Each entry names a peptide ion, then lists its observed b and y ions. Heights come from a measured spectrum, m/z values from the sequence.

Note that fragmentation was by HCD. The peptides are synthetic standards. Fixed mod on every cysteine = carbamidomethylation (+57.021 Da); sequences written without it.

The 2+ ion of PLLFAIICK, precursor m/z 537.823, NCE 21
picco 147.113: 87 (y1),
picco 211.144: 999 (b2),
picco 307.143: 141 (y2),
picco 324.228: 450 (b3),
picco 420.228: 144 (y3),
picco 471.297: 114 (b4),
picco 533.312: 125 (y4),
picco 542.334: 105 (b5),
picco 604.349: 318 (y5),
picco 655.418: 96 (b6),
picco 751.417: 588 (y6),
picco 768.502: 48 (b7),
picco 864.501: 964 (y7),
picco 928.532: 99 (b8),
picco 977.585: 156 (y8)

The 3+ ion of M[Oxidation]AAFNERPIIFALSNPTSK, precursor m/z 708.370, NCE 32
picco 147.113: 534 (y1),
picco 219.080: 999 (b2),
picco 234.145: 327 (y2),
picco 290.117: 632 (b3),
picco 418.690: 114 (b7(2+)),
picco 432.245: 802 (y4),
picco 523.758: 175 (b9(2+)),
picco 546.288: 199 (y5),
picco 580.300: 115 (b10(2+)),
picco 633.320: 435 (y6),
picco 746.404: 330 (y7),
picco 786.941: 120 (y14(2+)),
picco 817.441: 426 (y8),
picco 843.962: 313 (y15(2+)),
picco 917.497: 610 (y16(2+)),
picco 953.015: 652 (y17(2+)),
picco 964.510: 313 (y9),
picco 988.534: 276 (y18(2+)),
picco 1046.509: 226 (b9)

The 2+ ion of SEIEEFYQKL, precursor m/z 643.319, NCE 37
picco 132.102: 20 (y1),
picco 217.082: 999 (b2),
picco 260.197: 409 (y2),
picco 330.166: 102 (b3),
picco 388.255: 99 (y3),
picco 459.209: 36 (b4),
picco 551.319: 140 (y4),
picco 588.251: 28 (b5),
picco 698.387: 87 (y5),
picco 827.430: 88 (y6),
picco 956.472: 122 (y7),
picco 1069.556: 54 (y8)

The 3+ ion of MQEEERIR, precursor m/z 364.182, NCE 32
picco 175.119: 580 (y1),
picco 222.656: 274 (y3(2+)),
picco 260.106: 53 (b2),
picco 287.177: 658 (y4(2+)),
picco 288.203: 258 (y2),
picco 351.698: 367 (y5(2+)),
picco 389.149: 9 (b3),
picco 416.220: 856 (y6(2+)),
picco 444.304: 40 (y3),
picco 480.249: 999 (y7(2+)),
picco 573.347: 39 (y4),
picco 702.389: 43 (y5),
picco 831.432: 19 (y6)

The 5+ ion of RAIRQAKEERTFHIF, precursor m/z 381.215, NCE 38
picco 166.086: 999 (y1),
picco 228.146: 267 (b2),
picco 249.169: 907 (b4(2+)),
picco 279.170: 67 (y2),
picco 313.198: 413 (b5(2+)),
picco 318.526: 33 (b8(3+)),
picco 341.230: 380 (b3),
picco 348.717: 244 (b6(2+)),
picco 412.764: 336 (b7(2+)),
picco 413.574: 529 (b10(3+)),
picco 447.257: 257 (b11(3+)),
picco 477.286: 218 (b8(2+)),
picco 496.279: 100 (b12(3+)),
picco 497.331: 175 (b4),
picco 521.279: 119 (y12(3+)),
picco 541.807: 206 (b9(2+)),
picco 670.381: 39 (b11(2+)),
picco 696.426: 57 (b6),
picco 743.916: 53 (b12(2+))

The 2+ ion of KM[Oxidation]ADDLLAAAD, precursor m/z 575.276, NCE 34
picco 134.045: 235 (y1),
picco 205.082: 562 (y2),
picco 276.119: 76 (y3),
picco 345.660: 65 (b6(2+)),
picco 402.202: 380 (b7(2+)),
picco 437.721: 232 (b8(2+)),
picco 462.202: 40 (b4),
picco 473.239: 25 (b9(2+)),
picco 577.229: 108 (b5),
picco 690.313: 999 (b6),
picco 803.397: 767 (b7),
picco 874.415: 479 (y9),
picco 874.434: 479 (b8),
picco 945.471: 156 (b9)

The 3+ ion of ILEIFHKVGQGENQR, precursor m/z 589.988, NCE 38
picco 175.119: 318 (y1),
picco 227.175: 354 (b2),
picco 303.178: 92 (y2),
picco 356.218: 182 (b3),
picco 417.220: 163 (y3),
picco 508.268: 167 (y9(2+)),
picco 576.797: 403 (y10(2+)),
picco 603.284: 246 (y5),
picco 650.331: 190 (y11(2+)),
picco 706.873: 69 (y12(2+)),
picco 731.343: 81 (y6),
picco 771.395: 139 (y13(2+)),
picco 788.365: 838 (y7),
picco 827.937: 107 (y14(2+)),
picco 887.433: 999 (y8),
picco 1015.528: 576 (y9),
picco 1152.587: 142 (y10),
picco 1299.655: 63 (y11)

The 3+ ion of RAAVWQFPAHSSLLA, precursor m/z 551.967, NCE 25
picco 203.139: 138 (y2),
picco 292.669: 85 (b5(2+)),
picco 356.698: 76 (b6(2+)),
picco 398.251: 141 (b4),
picco 430.232: 21 (b7(2+)),
picco 582.807: 68 (b10(2+)),
picco 584.330: 110 (b5),
picco 626.323: 80 (b11(2+)),
picco 669.839: 494 (b12(2+)),
picco 712.389: 448 (b6),
picco 726.381: 999 (b13(2+)),
picco 782.923: 275 (b14(2+)),
picco 795.436: 181 (y8),
picco 859.457: 73 (b7),
picco 942.504: 85 (y9),
picco 1027.547: 26 (b9)